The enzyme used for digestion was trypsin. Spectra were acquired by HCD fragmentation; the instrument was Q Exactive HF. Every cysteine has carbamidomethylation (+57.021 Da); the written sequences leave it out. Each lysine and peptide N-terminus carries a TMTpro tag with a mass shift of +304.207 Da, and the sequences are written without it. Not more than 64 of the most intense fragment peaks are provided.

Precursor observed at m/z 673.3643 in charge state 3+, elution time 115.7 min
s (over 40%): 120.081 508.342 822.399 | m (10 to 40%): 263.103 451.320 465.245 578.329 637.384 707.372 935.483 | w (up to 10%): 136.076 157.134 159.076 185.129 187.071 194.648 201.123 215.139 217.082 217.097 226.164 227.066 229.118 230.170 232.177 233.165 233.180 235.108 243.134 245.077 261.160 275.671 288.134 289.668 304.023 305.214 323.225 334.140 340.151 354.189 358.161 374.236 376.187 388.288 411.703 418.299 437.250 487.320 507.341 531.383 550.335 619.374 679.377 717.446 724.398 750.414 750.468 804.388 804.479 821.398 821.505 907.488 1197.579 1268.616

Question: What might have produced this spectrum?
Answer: CLEDIFDALEGK (high, 99%)

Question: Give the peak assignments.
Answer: imm. F 120.081 | internal-AL-CO 157.134 | internal-DA-CO 159.076 | internal-AL 185.129 | internal-DA 187.071 | internal-DI-CO 201.123 | internal-LE-CO 215.139 | internal-ED-CO 217.082 | y1 2+ 226.164 | internal-ED-H2O 227.066 | internal-DI 229.118 | internal-IF-CO 233.165 | internal-FD-CO 235.108 | internal-LE 243.134 | internal-ED 245.077 | internal-IF 261.160 | internal-FD 263.103 | whole tag 305.214 | internal-FDA 334.140 | internal-LED-H2O 340.151 | internal-LED 358.161 | internal-DIF 376.187 | a1 437.250 | y1 451.320 | b1 465.245 | y2 508.342 | a2 550.335 | b2 578.329 | y3-H2O 619.374 | y3 637.384 | a3 679.377 | b3 707.372 | y4 750.468 | b4-H2O 804.388 | y5-NH3 804.479 | y5 821.505 | b4 822.399 | a5 907.488 | b5 935.483 | b7 1197.579 | b8 1268.616